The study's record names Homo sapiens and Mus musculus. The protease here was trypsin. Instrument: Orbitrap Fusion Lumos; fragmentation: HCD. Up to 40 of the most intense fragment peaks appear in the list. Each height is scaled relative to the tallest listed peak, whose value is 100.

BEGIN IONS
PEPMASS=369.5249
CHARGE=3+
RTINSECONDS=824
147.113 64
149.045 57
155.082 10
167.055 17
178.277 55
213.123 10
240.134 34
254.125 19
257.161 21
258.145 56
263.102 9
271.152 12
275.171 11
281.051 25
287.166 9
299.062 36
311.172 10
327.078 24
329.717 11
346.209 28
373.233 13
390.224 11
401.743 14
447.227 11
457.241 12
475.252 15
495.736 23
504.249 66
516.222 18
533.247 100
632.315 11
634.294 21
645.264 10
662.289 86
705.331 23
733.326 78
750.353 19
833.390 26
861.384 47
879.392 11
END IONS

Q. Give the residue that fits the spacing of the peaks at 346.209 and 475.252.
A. The gap equals 129.043 and corresponds to glutamate (E), which has a residue mass of 129.043.

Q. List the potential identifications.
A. VNRFDEAQK
Posterior probability: 99%

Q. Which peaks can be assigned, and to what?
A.
533.247,internal NRFD
504.249,y8++
147.113,y1
258.145,y2-NH3
346.209,y3
495.736,y8-NH3++
257.161,y2-H2O
475.252,y4
457.241,y4-H2O
447.227,y7++
275.171,y2
632.315,b5

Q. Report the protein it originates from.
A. GPALPP motifs-containing protein 1 (GPALPP1, Q8IXQ4, Homo sapiens), residues 309 to 317; it is shared, with other genes numbering 1.